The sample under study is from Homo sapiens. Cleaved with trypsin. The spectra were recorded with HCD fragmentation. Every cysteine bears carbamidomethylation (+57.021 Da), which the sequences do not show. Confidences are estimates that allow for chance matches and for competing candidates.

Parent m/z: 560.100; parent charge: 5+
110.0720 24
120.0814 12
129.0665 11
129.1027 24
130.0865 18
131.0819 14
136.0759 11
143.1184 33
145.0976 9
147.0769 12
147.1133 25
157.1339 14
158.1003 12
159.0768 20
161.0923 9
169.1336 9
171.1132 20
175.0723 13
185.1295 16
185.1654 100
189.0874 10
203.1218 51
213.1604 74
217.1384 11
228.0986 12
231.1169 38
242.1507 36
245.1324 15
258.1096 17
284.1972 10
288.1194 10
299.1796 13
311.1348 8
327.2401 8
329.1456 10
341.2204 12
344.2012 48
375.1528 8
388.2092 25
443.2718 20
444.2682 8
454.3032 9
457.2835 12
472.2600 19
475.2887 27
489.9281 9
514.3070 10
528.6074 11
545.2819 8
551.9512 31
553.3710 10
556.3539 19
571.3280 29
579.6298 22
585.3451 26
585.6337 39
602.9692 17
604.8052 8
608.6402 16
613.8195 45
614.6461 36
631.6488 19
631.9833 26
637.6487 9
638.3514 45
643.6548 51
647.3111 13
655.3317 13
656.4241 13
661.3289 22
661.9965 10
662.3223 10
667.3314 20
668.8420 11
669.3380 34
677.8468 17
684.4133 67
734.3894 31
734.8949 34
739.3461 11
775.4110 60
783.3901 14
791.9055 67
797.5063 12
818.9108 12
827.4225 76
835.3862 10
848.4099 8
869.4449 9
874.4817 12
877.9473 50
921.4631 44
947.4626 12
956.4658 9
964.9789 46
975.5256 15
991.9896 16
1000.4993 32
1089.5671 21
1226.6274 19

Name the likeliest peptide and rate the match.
{"VLMVLAGLASSTADIQHNTVHYGSALK": "99%"}

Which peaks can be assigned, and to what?
y1 147.11 | y5 475.29 | y6 638.35 | y7 775.41 | y7^2+ 388.21 | y8 874.48 | y9 975.53 | y10 1089.57 | y11 1226.63 | y11^2+ 613.82 | y12^2+ 677.85 | y13^2+ 734.39 | y13^3+ 489.93 | y14^2+ 791.91 | y15^2+ 827.42 | y15^3+ 551.95 | y16^2+ 877.95 | y16^3+ 585.63 | y17^2+ 921.46 | y17^3+ 614.65 | y18^2+ 964.98 | y18^3+ 643.65 | y19^2+ 1000.50 | y19^3+ 667.33 | b2 213.16 | b3 344.20 | b4 443.27 | b5 556.35 | b7 684.41 | y1-H2O 129.10 | y1-NH3 130.09 | y12-H2O^2+ 668.84 | y12-NH3^2+ 669.34 | y14-NH3^2+ 783.39 | y15-NH3^2+ 818.91 | y18-NH3^2+ 956.47 | y19-NH3^2+ 991.99 | a2 185.17 | internal AG 129.07 | internal AS-CO 131.08 | internal GL-CO 143.12 | internal SS-CO 147.08 | internal LA-CO 157.13 | internal AS 159.08 | internal ST-CO 161.09 | internal GL 171.11 | internal SS 175.07 | internal LA 185.13 | internal ST 189.09 | internal MV-CO 203.12 | internal LM-CO 217.14 | internal MV 231.12 | internal IQ 242.15 | internal LM 245.13 | internal VLA 284.20 | internal TAD 288.12 | internal VLAG 341.22 | internal STAD 375.15 | internal LMVL 457.28 | immonium H 110.07 | immonium Y 136.08 | y13^2+ 13C 734.89